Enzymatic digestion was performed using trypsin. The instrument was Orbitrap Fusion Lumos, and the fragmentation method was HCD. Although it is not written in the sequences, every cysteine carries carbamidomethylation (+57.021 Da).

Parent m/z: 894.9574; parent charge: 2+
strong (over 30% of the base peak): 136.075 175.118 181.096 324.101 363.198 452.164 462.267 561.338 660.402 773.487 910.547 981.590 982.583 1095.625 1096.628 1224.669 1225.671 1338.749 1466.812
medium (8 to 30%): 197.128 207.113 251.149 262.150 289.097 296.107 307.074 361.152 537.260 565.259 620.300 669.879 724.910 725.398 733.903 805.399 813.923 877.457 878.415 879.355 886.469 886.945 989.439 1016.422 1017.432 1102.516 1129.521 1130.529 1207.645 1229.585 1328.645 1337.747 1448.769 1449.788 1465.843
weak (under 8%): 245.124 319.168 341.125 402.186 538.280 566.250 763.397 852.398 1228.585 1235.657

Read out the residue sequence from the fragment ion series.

Precursor m/z 894.9574, charge 2+, neutral mass 1787.900 Da.

Take water plus a proton (19.018) as the start and read the y series from the C-terminus:
y1 175.118: +156.100 = R
y2 262.150: +87.032 = S
y3 363.198: +101.048 = T
y4 462.267: +99.069 = V
y5 561.338: +99.071 = V
y6 660.402: +99.064 = V
y7 773.487: +113.085 = L/I
y8 910.547: +137.060 = H
y9 981.590: +71.043 = A
y10 1095.625: +114.035 = N
y11 1224.669: +129.044 = E
y12 1337.747: +113.078 = L/I
Gap between the last y ion and the whole peptide (MH+): 451.16 = a stretch that the mass alone does not identify

b ladder as read from the N-terminus, with a proton (1.007) as the base:
b2 324.101: +323.094 = possibly C(+57.02) + Y (order not shown)
b3 452.164: +128.063 = Q
b? 879.355: +427.191 = a stretch that the mass alone does not identify
b? 1016.422: +137.067 = H
b? 1129.521: +113.099 = L/I
b? 1228.585: +99.064 = V

Together the steps give <323.094>QLENAHLVVVTSR, with each open stretch written as its mass. L stands for leucine or isoleucine, which have the same mass.

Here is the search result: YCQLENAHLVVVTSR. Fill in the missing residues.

YC(+57.02) accounts for the 323.094 gap (calc. 323.094).
The whole peptide comes to 1787.899 Da, against 1787.900 measured.

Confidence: 0.99
Fragment matches: {"136.075": "Y immonium", "175.118": "y1", "245.124": "y2-NH3", "251.149": "internal-HL", "262.150": "y2", "289.097": "internal-CQ", "296.107": "a2", "324.101": "b2", "363.198": "y3", "452.164": "b3", "462.267": "y4", "561.338": "y5", "565.259": "b9^2", "660.402": "y6", "773.487": "y7", "879.355": "b7", "910.547": "y8", "981.590": "y9", "1016.422": "b8", "1017.432": "b8 isotope", "1095.625": "y10", "1129.521": "b9", "1130.529": "b9 isotope", "1207.645": "y11-NH3", "1224.669": "y11", "1228.585": "b10", "1337.747": "y12", "1448.769": "y13-NH3"}